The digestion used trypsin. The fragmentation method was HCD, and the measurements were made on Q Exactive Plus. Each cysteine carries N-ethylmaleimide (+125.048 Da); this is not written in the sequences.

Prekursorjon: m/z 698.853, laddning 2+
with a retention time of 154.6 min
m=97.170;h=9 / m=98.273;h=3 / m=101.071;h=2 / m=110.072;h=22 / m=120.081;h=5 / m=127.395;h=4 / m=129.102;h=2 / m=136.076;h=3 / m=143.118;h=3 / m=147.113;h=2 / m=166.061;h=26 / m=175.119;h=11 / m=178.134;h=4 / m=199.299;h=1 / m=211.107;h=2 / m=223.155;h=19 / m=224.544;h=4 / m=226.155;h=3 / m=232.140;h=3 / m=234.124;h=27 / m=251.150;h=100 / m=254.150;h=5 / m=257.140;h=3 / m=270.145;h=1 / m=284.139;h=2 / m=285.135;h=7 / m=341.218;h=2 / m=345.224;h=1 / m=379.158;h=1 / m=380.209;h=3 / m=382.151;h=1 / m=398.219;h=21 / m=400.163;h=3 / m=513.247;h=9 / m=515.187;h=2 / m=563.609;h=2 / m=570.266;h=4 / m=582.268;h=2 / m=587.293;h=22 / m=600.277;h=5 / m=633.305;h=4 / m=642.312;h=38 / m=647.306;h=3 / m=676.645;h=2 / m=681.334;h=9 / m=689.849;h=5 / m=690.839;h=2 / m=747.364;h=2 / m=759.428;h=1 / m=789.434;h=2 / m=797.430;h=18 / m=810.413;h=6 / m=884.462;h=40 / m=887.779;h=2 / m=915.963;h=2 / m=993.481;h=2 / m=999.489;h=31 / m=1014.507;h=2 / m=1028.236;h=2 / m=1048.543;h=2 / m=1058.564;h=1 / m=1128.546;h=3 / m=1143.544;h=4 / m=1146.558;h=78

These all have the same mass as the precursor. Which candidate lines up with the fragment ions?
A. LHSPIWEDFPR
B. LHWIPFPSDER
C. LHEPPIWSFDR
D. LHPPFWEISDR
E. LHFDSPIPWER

Which one? E, LHFDSPIPWER. Matched b and y ion counts: 4 for A, 4 for B, 4 for C, 4 for D and 12 for E.

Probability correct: 99%
Fragment annotation:
| m/z | ion |
|---|---|
| 110.072 | immonium H |
| 120.081 | immonium F |
| 175.119 | y1+ |
| 223.155 | a2+ |
| 251.150 | b2+ |
| 257.140 | internal HF-CO |
| 284.139 | internal PW |
| 285.135 | internal HF |
| 380.209 | b3-H2O+ |
| 398.219 | b3+ |
| 400.163 | internal HFD |
| 513.247 | b4+ |
| 570.266 | y4-NH3+ |
| 582.268 | b5-H2O+ |
| 587.293 | y4+ |
| 600.277 | b5+ |
| 633.305 | y10-H2O++ |
| 642.312 | y10++ |
| 689.849 | precursor-H2O++ |
| 797.430 | y6+ |
| 810.413 | b7+ |
| 884.462 | y7+ |
| 999.489 | y8+ |
| 1128.546 | y9-H2O+ |
| 1146.558 | y9+ |